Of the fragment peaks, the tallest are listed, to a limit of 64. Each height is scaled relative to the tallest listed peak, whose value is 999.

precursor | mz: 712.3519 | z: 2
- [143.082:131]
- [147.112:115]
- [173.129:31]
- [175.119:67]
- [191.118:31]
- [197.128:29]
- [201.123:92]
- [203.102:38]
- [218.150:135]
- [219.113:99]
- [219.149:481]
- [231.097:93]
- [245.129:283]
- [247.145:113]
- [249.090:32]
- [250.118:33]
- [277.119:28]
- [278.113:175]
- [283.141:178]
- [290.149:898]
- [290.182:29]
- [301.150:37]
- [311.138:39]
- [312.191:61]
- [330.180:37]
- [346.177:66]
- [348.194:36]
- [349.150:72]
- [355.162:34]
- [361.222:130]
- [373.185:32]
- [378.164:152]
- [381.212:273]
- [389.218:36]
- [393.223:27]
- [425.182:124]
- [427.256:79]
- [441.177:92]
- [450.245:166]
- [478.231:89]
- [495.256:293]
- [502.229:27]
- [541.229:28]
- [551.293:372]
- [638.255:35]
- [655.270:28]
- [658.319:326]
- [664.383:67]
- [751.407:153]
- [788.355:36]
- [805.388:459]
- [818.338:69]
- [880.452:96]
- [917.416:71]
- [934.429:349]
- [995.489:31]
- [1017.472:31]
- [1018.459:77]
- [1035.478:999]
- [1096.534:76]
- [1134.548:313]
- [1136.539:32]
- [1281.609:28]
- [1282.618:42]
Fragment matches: 1035.48 [y_8]; 290.15 [b_3]; 219.15 [int FV-CO]; 805.39 [y_6]; 934.43 [y_7]; 658.32 [y_5]; 1134.55 [y_9]; 495.26 [y_4]; 381.21 [y_3]; 278.11 [int YN]; 378.16 [int TEF]; 218.15 [y_2]; 143.08 [b_2]; 361.22 [a_4]; 425.18 [int FYN]; 147.11 [y_1]; 247.15 [int FV]; 219.11 [int AF]; 231.10 [int TE]; 201.12 [y_2-NH3]; 441.18 [int YNY]; 478.23 [y_4-NH3]; 1018.46 [y_8-NH3]; 349.15 [int NYA]; 1282.62 [y_10 13C]; 311.14 [int FY]; 203.10 [int TE-CO]; 330.18 [int FVT-H2O]; 348.19 [int FVT]; 788.36 [y_6-NH3]; 389.22 [b_4]; 250.12 [int YN-CO]; 191.12 [int AF-CO]; 1017.47 [y_8-H2O]; 541.23 [int TEFY]; 277.12 [int EF]; 1281.61 [y_10]
Candidate peptides:
1) AAFVTEFYNYAK (prob. 99%)
Modifications: none; Elemental formula: C69H94N14O19; Precursor error: +5.1 ppm; Share of listed intensity explained: 75%; Bond coverage: 10 of 11; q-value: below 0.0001; Precursor neutral mass: 1422.689 Da; Residues whose order the peaks leave open: none

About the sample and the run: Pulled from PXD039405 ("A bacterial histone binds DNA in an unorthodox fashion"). Sample conditions: organism: Bdellovibrio bacteriovorus; material: cells; extract: whole cell extract; method: Q Exactive, HCD, 120 min gradient. Protease for the digest: trypsin. MS/MS fragmentation: HCD.